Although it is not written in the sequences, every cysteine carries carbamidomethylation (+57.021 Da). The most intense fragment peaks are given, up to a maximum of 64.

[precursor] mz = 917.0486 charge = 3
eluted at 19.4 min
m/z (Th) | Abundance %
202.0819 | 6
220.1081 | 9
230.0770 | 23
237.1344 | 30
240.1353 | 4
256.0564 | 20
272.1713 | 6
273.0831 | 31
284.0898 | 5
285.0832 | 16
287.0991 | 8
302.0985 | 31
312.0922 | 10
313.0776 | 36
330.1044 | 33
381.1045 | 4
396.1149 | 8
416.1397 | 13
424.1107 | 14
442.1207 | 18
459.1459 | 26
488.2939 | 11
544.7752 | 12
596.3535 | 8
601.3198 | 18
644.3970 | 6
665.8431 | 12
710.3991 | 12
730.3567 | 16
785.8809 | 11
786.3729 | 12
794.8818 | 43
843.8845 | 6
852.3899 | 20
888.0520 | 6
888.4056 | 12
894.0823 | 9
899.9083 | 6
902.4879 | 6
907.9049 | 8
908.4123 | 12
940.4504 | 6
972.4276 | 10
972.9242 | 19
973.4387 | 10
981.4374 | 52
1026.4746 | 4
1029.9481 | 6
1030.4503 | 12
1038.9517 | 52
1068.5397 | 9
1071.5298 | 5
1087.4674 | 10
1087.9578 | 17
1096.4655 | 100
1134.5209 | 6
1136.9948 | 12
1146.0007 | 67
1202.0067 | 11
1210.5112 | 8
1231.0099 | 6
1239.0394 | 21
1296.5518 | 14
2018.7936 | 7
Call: (carb)-NDGEVDDEEDEEELGEEERGQKR (99%)
Mods: carbamylation on the N-terminus
Calculated mass: 2748.1230 Da
Error: +0.3 ppm
Protein's organism: Homo sapiens
Neutral mass: 2748.124 Da
Stretches of unproven order: G15-E16, G20-R23
Marked peaks: 256.0564 [b2-NH3], 273.0831 [b2], 284.0898 [internal DGE-H2O], 302.0985 [internal DGE], 312.0922 [b3-H2O], 313.0776 [b3-NH3], 330.1044 [b3], 442.1207 [b4-NH3], 459.1459 [b4], 488.2939 [y4], 544.7752 [y9 2+], 601.3198 [y10 2+], 644.3970 [y5], 665.8431 [y11 2+], 730.3567 [y12 2+], 785.8809 [y13-H2O 2+], 786.3729 [y13-NH3 2+], 794.8818 [y13 2+], 843.8845 [y14-NH3 2+], 852.3899 [y14 2+], 902.4879 [y7], 907.9049 [y15-H2O 2+], 908.4123 [y15-NH3 2+], 972.4276 [y16-H2O 2+], 972.9242 [y16-NH3 2+], 981.4374 [y16 2+], 1029.9481 [y17-H2O 2+], 1030.4503 [y17-NH3 2+], 1038.9517 [y17 2+], 1071.5298 [y9-NH3], 1087.4674 [y18-H2O 2+], 1087.9578 [y18-NH3 2+], 1096.4655 [y18 2+], 1136.9948 [y19-H2O 2+], 1146.0007 [y19 2+], 1202.0067 [y20-NH3 2+], 1210.5112 [y20 2+], 1239.0394 [y21 2+], 1296.5518 [y22 2+]

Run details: The analysed material came from Homo sapiens. Recorded for this sample: material: lung tissue; clinical group: lung squamous cell carcinoma tumor; method: label-free LC-MS/MS, Q Exactive, basic reversed-phase fractionation; fraction: bRPLC fraction 04. Tandem mass spectra were obtained by HCD.